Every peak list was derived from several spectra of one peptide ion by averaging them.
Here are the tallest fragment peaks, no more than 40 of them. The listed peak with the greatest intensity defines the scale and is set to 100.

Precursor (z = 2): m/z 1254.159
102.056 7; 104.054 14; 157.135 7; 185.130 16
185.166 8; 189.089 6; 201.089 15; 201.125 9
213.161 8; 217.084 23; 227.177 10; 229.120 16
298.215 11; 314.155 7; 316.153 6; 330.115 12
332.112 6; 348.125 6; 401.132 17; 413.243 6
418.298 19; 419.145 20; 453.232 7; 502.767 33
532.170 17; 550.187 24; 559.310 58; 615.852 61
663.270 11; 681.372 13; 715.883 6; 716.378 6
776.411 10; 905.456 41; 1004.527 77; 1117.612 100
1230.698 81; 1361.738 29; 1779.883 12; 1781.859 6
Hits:
#1 (+304.21)-IDNEEVLIMSESDILAIVEA [fairly confident]
Modified residues: an iTRAQ 8-plex tag on the N-terminus
Protein: Co-chaperonin GroES (groES, P0A6F9)
Residues: 78-97
Protein's organism: Escherichia coli
Order not fixed by the main ion series: D2-E4, S10-D13, I14-A20
Peak annotations:
- b1, 418.30
- b4, 776.41
- b5, 905.46
- b6, 1004.53
- b7, 1117.61
- b8, 1230.70
- b9, 1361.74
- b13, 1779.88
- y2-H2O, 201.09
- y4-H2O, 413.24
- LA-CO internal, 157.14
- LA internal, 185.13
- VL-CO internal, 185.17
- SE-CO internal, 189.09
- EV-CO internal, 201.13
- VL internal, 213.16
- SE internal, 217.08
- LI internal, 227.18
- EV internal, 229.12
- ILA internal, 298.22
- SDI internal, 316.15
- MSE-H2O internal, 330.12
- ESD internal, 332.11
- MSE internal, 348.13
- SESD internal, 419.15
- Imm-E, 102.06
- Imm-M, 104.05

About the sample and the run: The origin of the sample is Escherichia coli. Fragmented by HCD.